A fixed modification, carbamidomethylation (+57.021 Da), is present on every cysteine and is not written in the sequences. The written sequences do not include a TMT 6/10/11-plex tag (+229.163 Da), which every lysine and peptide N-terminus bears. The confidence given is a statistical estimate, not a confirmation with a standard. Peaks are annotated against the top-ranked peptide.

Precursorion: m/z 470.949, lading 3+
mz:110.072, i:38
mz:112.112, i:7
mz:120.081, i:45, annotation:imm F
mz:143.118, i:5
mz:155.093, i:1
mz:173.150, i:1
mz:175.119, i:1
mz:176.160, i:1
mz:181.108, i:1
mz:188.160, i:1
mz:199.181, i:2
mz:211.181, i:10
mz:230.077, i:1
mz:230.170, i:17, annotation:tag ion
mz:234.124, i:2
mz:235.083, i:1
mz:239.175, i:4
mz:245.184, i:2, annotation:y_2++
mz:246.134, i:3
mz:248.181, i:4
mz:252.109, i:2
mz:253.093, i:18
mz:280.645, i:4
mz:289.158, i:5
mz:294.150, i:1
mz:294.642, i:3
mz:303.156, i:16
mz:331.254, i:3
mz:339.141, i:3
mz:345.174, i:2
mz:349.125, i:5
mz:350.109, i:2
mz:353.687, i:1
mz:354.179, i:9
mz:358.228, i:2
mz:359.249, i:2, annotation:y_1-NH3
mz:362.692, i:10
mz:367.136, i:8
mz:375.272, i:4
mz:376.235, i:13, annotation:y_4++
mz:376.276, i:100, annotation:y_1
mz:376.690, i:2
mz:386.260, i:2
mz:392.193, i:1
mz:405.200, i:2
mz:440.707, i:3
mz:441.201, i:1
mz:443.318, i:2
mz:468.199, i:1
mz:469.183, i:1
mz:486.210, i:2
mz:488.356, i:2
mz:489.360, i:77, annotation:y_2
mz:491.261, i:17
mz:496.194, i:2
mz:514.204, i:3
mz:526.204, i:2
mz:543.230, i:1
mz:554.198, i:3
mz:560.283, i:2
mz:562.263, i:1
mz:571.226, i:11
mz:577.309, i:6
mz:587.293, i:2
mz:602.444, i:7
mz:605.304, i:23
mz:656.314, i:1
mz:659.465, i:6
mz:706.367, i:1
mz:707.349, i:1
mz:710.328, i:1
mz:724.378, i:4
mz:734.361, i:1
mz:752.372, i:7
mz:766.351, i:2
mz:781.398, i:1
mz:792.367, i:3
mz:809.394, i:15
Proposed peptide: STLEDFLK [possible]
Observed mass: 1409.825 Da

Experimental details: Derived from Synechococcus elongatus PCC 7942 = FACHB-805. Digested with trypsin. Spectra were acquired on Q Exactive HF.